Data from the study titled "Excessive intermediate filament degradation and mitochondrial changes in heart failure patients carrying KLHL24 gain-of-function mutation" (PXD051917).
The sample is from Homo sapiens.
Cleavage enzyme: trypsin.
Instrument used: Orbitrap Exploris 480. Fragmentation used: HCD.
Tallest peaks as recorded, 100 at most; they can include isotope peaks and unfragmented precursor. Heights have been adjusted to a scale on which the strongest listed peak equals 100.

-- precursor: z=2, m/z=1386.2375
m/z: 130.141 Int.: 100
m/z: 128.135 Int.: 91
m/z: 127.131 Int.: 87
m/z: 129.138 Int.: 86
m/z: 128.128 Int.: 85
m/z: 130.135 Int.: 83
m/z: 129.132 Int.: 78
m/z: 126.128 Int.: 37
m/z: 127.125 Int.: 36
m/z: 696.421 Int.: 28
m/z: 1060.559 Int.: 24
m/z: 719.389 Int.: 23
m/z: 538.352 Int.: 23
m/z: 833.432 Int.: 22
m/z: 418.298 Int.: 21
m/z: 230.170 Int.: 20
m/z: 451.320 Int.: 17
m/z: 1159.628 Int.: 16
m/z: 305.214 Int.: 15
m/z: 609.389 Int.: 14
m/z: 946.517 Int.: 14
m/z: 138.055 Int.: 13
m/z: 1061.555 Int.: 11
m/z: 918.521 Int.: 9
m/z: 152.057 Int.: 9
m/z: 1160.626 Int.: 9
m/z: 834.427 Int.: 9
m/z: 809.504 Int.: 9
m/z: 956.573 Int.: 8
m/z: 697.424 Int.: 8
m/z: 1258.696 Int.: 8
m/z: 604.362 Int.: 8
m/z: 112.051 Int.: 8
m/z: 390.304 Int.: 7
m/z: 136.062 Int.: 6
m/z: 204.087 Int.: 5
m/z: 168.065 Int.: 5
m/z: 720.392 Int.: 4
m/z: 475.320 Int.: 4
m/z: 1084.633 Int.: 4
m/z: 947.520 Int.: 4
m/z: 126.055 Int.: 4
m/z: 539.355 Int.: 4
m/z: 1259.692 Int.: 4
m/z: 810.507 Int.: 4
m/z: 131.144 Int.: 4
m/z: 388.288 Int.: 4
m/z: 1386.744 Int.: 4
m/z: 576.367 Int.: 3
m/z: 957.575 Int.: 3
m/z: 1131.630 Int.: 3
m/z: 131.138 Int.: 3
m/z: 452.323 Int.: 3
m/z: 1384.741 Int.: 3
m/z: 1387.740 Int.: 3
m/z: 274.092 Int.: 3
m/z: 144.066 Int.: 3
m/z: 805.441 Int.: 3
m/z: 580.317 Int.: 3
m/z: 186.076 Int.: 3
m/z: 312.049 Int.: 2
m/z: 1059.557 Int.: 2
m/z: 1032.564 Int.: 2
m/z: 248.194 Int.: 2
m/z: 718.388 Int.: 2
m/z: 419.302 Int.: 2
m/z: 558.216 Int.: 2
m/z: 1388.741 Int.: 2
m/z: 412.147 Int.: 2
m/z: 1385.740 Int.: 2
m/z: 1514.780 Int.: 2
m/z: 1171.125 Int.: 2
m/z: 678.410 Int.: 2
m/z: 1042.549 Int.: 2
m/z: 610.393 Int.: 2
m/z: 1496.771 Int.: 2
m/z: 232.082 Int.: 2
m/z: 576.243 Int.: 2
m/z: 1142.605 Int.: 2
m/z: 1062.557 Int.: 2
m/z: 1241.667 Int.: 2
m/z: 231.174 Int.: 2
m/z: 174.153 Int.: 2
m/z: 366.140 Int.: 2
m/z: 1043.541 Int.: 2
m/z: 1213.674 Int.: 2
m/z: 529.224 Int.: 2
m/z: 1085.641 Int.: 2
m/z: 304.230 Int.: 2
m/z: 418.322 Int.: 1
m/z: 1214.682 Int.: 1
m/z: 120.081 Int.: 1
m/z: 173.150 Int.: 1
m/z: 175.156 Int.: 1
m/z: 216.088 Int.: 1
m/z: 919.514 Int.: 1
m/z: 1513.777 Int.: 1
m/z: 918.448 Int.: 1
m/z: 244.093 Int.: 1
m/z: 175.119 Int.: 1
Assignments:
120.081: immonium F
126.128: reporter
127.125: reporter
127.131: reporter
128.128: reporter
128.135: reporter
129.132: reporter
129.138: reporter
130.135: reporter
130.141: reporter
131.138: reporter
131.144: reporter
244.093: internal NE
305.214: cleaved tag
390.304: a1
418.298: b1
419.302: b1 13C
451.320: y1
452.323: y1 13C
475.320: b2
538.352: y2
539.355: y2 13C
576.367: a3
604.362: b3
609.389: y3
610.393: y3 13C
678.410: y4-H2O
696.421: y4
697.424: y4 13C
719.389: b4
720.392: b4 13C
805.441: a5
809.504: y5
810.507: y5 13C
833.432: b5
918.521: a6
946.517: b6
947.520: b6 13C
956.573: y6
957.575: y6 13C
1032.564: a7
1042.549: b7-H2O
1060.559: b7
1061.555: b7 13C
1062.557: b7 13C2
1084.633: y7
1085.641: y7 13C
1131.630: a8
1142.605: b8-NH3
1159.628: b8
1160.626: b8 13C
1213.674: y8
1214.682: y8 13C
1241.667: b9-NH3
1258.696: b9
1259.692: b9 13C
1513.777: y11
1514.780: y11 13C
Top candidate: [TMTpro]-LGEDNINVVEGNEQFISASK[TMTpro]
Certainty: high, 99%
Modifications: a TMTpro tag on the N-terminus and a TMTpro tag on K20 | Monoisotopic mass: 2770.4634 Da | Cleavages seen: 17 of 19 | Precursor neutral mass: 2770.460 Da